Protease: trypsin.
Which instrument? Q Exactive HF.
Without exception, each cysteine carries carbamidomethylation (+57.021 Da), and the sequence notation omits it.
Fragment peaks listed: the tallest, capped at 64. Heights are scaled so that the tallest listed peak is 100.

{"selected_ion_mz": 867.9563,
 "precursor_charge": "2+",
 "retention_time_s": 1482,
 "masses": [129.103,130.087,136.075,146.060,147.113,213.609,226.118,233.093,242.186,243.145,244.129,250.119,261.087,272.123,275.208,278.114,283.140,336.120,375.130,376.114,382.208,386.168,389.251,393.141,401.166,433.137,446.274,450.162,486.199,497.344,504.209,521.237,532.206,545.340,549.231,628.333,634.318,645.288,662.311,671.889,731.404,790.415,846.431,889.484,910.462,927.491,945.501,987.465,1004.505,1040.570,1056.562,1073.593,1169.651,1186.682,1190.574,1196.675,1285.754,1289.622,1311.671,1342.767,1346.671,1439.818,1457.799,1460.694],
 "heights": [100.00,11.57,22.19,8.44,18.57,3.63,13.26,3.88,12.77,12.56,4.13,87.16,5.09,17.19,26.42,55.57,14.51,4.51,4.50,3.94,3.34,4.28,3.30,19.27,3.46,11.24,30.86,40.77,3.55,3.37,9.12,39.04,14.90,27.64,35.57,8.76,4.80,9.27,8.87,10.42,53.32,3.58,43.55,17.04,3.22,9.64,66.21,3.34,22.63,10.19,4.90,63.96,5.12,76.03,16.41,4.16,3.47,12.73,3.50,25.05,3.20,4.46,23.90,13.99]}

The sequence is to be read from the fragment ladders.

The precursor at m/z 867.9563 with charge 2+ has a neutral mass of 1733.898 Da.

For the y series, read from the C-terminus and start from water plus a proton (19.018):
y1 147.113: +128.095 = K
y2 275.208: +128.095 = K
y3 389.251: +114.043 = N
y4 446.274: +57.023 = G
y5 545.340: +99.066 = V
y? 731.404: +186.064 = a gap, perhaps W, or A + D, or E + G
y? 846.431: +115.027 = D
y? 945.501: +99.070 = V
y? 1073.593: +128.092 = K
y? 1186.682: +113.089 = L/I
y? 1285.754: +99.072 = V
y? 1342.767: +57.013 = G
y? 1457.799: +115.032 = D
From the end of the y ladder to the whole peptide (MH+): 277.11 = a gap, perhaps N + Y

The b ladder begins at 1.007 (a proton) and is read from the N-terminus:
b2 278.114: +277.107 = a gap, perhaps N + Y
b3 393.141: +115.027 = D
b4 450.162: +57.021 = G
b5 549.231: +99.069 = V
b6 662.311: +113.080 = L/I
b7 790.415: +128.104 = K
b8 889.484: +99.069 = V
b9 1004.505: +115.021 = D
b? 1190.574: +186.069 = a gap, perhaps W, or A + D, or E + G
b? 1346.671: +156.097 = a gap, perhaps R, or G + V
b? 1460.694: +114.023 = N
The gap from the last b ion to the whole peptide (MH+, less water) is 256.20, which corresponds to maybe K + K

These singly charged ions give only part of the sequence: [277.107 Da]DGVLKVD[186.069 Da]VGNKK. Leu and Ile weigh the same, so both are written L.

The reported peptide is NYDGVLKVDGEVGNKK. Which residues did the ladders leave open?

NY weighs 277.106, for the gap of 277.107.
GE weighs 186.064, for the gap of 186.069.
The whole peptide comes to 1733.895 Da, against 1733.898 measured.

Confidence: very high
Peaks accounted for: y1-H2O at 129.103; y1-NH3 at 130.087; imm(Y) at 136.075; y1 at 147.113; internal-LK at 242.186; internal-NK at 243.145; a2 at 250.119; b2-NH3 at 261.087; internal-DGV at 272.123; y2 at 275.208; b2 at 278.114; internal-YDG at 336.120; b3-H2O at 375.130; b3-NH3 at 376.114; y3 at 389.251; b3 at 393.141; internal-VDGE at 401.166; b4-NH3 at 433.137; y4 at 446.274; b4 at 450.162; a5 at 521.237; b5-NH3 at 532.206; y5 at 545.340; b5 at 549.231; a6 at 634.318; b6-NH3 at 645.288; b6 at 662.311; y13²⁺ at 671.889; y7 at 731.404; b7 at 790.415; y8 at 846.431; b8 at 889.484; y9-H2O at 927.491; y9 at 945.501; b9 at 1004.505; y10-NH3 at 1056.562; y10 at 1073.593; y11-NH3 at 1169.651; y11 at 1186.682; b11 at 1190.574; y12 at 1285.754; y13 at 1342.767; b13 at 1346.671; y14 at 1457.799; b14 at 1460.694